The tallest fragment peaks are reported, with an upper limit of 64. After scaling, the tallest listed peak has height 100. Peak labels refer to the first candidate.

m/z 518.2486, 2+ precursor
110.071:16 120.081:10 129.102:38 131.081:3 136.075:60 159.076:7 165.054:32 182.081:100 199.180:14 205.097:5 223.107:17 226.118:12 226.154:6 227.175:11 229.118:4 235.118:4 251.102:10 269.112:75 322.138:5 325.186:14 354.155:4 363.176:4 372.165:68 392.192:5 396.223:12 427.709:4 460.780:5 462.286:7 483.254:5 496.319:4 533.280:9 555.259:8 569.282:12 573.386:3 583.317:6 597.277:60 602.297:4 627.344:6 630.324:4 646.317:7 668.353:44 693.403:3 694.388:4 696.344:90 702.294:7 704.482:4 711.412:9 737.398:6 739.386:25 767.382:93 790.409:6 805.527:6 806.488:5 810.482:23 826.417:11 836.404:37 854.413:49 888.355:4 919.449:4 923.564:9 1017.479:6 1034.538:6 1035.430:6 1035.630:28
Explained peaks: [(110.071, "Imm-H"), (131.081, "int(AS-CO)"), (136.075, "Imm-Y"), (159.076, "int(AS)"), (182.081, "y1"), (226.118, "int(PQ)"), (235.118, "int(HP)"), (251.102, "y2-H2O"), (269.112, "y2"), (322.138, "y3-H2O"), (325.186, "int(PQV)"), (354.155, "b3-H2O"), (363.176, "int(HPQ)"), (372.165, "b3"), (392.192, "y7-H2O^2+"), (396.223, "int(PQVA)"), (427.709, "b8^2+"), (483.254, "int(PQVAS)"), (569.282, "a5"), (597.277, "b5"), (646.317, "y6-H2O"), (668.353, "a6"), (696.344, "b6"), (739.386, "a7"), (767.382, "b7"), (826.417, "a8"), (836.404, "b8-H2O"), (854.413, "b8")]
Leading candidate: YAHPQVASY (0.99)
Modifications: none; Theoretical neutral mass: 1034.4821 Da; Error: +0.5 ppm; Matched intensity: 72%

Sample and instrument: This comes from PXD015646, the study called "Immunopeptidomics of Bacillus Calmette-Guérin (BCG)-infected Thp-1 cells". The study looks for mycobacterial peptides presented by HLA molecules on THP-1 macrophages infected with BCG, to find new tuberculosis vaccine antigens. HLA class I (W6/32) peptides were eluted from infected cells under several conditions (live or heat-killed BCG, with or without IFN-gamma plus anti-IL10, harvested at 1 or 7 days). Each sample was split into two HPLC fraction pools. Recorded for this sample: organism: Homo sapiens infected with Mycobacterium bovis BCG; strain: THP-1; material: macrophage-like cells (PMA-differentiated); treatment: infection with BCG-GFP; extract: HLA class I-bound peptides (W6/32 immunoprecipitation); fraction: pooled even HPLC fractions. Digestion enzyme: none used. MS used: Orbitrap Fusion Lumos.